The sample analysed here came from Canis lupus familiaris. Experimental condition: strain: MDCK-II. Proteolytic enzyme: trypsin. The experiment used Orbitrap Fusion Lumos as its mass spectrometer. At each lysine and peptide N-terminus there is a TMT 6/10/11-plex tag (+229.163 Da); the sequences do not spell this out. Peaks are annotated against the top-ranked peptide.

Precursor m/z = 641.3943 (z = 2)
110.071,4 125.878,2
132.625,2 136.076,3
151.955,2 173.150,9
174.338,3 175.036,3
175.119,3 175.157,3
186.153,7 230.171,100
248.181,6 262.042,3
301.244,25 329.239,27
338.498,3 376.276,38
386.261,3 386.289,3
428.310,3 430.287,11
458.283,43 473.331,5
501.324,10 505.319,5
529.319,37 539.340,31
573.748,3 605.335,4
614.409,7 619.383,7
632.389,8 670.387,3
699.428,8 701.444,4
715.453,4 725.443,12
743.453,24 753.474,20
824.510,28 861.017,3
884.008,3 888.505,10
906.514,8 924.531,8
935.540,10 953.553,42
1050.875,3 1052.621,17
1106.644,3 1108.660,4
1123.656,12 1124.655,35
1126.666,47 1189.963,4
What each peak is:
230.171: intact tag
458.283: b2
953.553: y6
376.276: y1
529.319: b3
539.340: y2
824.510: y5
329.239: b1
301.244: a1
743.453: b5
753.474: y4
725.443: b5-H2O
430.287: a2
501.324: a3
935.540: y6-H2O
888.505: b6-H2O
906.514: b6
632.389: precursor-H2O²⁺
715.453: a5
136.076: immonium Y
Candidate: VEALTYK
Certainty: confident
Modified residues: only the fixed ones; Mass error: -0.4 ppm; Measured neutral mass: 1280.774 Da; Residues whose order the peaks leave open: L4-T5